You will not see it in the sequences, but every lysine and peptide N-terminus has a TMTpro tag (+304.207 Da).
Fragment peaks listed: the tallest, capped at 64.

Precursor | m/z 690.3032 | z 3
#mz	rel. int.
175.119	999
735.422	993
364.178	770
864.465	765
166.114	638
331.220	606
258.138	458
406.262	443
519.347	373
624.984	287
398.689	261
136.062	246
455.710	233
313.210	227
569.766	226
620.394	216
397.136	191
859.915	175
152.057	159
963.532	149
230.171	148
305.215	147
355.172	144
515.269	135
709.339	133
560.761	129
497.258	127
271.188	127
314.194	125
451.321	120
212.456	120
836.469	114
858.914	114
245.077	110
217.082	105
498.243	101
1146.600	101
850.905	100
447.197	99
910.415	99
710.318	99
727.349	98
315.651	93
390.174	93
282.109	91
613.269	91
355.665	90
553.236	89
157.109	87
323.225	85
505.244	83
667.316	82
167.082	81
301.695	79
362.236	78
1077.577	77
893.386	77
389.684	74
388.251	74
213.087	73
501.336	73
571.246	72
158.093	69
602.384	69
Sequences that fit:
- TLTDEVNS[+79.9663]PDS[+79.9663]DRR 99%
Modified residues: phosphorylation on S8 and phosphorylation on S11 | Elemental formula: C71[13C]7H132N22[15N]2O37P2 | Calculated monoisotopic mass: 2067.8836 Da | Mass error: +2.0 ppm | Bond coverage: 9 of 13 | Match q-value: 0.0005 | Protein match: SWI/SNF complex subunit SMARCC2 (Smarcc2, Q6PDG5) | Residues: 276-289 | Organism: Mus musculus | Neutral mass: 2067.888 Da | Order taken from the database: S8-D12
Fragment annotation:
175.119 y1
331.220 y2
166.114 y2++
406.262 b1
519.347 b2
620.394 b3
735.422 b4
864.465 b5
963.532 b6
1077.577 b7
157.109 y1-H2O
158.093 y1-NH3
313.210 y2-H2O
314.194 y2-NH3
515.269 y4-H3PO4
258.138 y4-H3PO4++
315.651 y5-H3PO4++
727.349 y6-H3PO4
364.178 y6-H3PO4++
501.336 b2-H2O
602.384 b3-H2O
1146.600 b8-H3PO4
836.469 a5
213.087 internal PD
217.082 internal TD
245.077 internal DE
305.215 intact tag

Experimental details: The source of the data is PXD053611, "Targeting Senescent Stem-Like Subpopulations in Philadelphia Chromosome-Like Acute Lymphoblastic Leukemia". The sample was sourced from Mus musculus. Recorded for this sample: run type: fraction series; material: leukemia cells from xenograft; health: CRLF2-rearranged Ph-like B-cell acute lymphoblastic leukemia; treatment: ruxolitinib in vivo; extract: TiO2 phosphopeptide enrichment; mixed channels: ruxolitinib 0, 3, 7, 28, 56 days in two xenograft models; fraction: 9. enzyme=trypsin. MS2 spectra: HCD, acquired on Q Exactive HF.